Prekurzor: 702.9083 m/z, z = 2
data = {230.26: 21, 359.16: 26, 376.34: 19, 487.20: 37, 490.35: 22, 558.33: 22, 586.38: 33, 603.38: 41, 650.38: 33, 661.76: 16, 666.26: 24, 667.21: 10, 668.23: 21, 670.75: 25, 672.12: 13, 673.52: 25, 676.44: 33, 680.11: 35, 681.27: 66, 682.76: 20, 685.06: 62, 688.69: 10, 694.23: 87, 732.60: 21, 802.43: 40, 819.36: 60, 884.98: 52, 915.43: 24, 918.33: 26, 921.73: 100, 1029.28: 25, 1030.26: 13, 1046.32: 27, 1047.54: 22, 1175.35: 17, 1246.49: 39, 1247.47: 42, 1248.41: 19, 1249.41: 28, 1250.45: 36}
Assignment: (+229.16)-EQVSELNK(+229.16) (99%)
Modified residues: a TMT 6/10/11-plex tag on the N-terminus and a TMT 6/10/11-plex tag on K8
Calculated mass: 1403.8026 Da
Backbone bonds with an ion: 7 of 7
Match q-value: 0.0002
Precursor neutral mass: 1403.802 Da
Order taken from the database: none
Interpreted peaks: b1 (359.16) | y1 (376.34) | b2 (487.20) | y2 (490.35) | a3 (558.33) | b3 (586.38) | y3 (603.38) | b4 (673.52) | prec-H2O^2 (694.23) | y4 (732.60) | b5 (802.43) | y5 (819.36) | b6 (915.43) | y6 (918.33) | y7 (1046.32)

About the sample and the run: Source species: Homo sapiens. Sample details: run type: fraction series; material: hiPSC-derived pancreatic endocrine cells and adult pancreatic islets (mixed in TMT pool); extract: basic pH reversed-phase peptide fraction. The proteins were cleaved with trypsin. Recorded with CID fragmentation (instrument: Orbitrap Fusion). Expect fragment mass errors of up to 0.5 m/z.